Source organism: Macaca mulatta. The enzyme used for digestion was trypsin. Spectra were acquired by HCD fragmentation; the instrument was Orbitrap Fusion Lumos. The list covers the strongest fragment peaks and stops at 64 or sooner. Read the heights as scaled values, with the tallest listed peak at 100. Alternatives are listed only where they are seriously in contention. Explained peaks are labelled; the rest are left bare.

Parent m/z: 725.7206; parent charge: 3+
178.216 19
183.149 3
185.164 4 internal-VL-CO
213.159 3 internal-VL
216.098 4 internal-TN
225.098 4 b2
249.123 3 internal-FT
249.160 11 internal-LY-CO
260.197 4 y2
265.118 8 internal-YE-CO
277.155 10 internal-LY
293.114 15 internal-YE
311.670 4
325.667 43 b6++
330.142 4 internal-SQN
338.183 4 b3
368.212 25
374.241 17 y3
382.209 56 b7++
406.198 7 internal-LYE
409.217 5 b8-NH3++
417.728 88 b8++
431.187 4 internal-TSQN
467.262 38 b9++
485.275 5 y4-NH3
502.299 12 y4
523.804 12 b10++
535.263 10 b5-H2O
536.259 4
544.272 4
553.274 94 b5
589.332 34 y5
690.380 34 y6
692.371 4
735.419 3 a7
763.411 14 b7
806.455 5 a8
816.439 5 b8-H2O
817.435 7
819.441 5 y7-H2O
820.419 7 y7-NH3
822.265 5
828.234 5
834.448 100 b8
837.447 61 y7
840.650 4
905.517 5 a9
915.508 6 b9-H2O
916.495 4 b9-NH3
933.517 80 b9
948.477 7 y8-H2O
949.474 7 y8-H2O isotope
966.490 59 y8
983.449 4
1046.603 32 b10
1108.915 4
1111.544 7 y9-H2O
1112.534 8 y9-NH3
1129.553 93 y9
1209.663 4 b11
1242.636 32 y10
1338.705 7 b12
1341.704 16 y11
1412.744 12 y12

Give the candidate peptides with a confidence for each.
HSITNPLAVLYEFTSQNIK
Est. probability: 99%

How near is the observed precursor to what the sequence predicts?
Taking 725.7197 as the calculated m/z, the error equals +1.3 ppm.

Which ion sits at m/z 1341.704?
The ion y11 gives the peak at m/z 1341.704; it corresponds to the last 11 residues (VLYEFTSQNIK), charge 1+.

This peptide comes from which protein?
Apolipoprotein B-100 (APOB, F7CEU1), residues 3180 to 3198 (other genes whose proteins hold it: 1).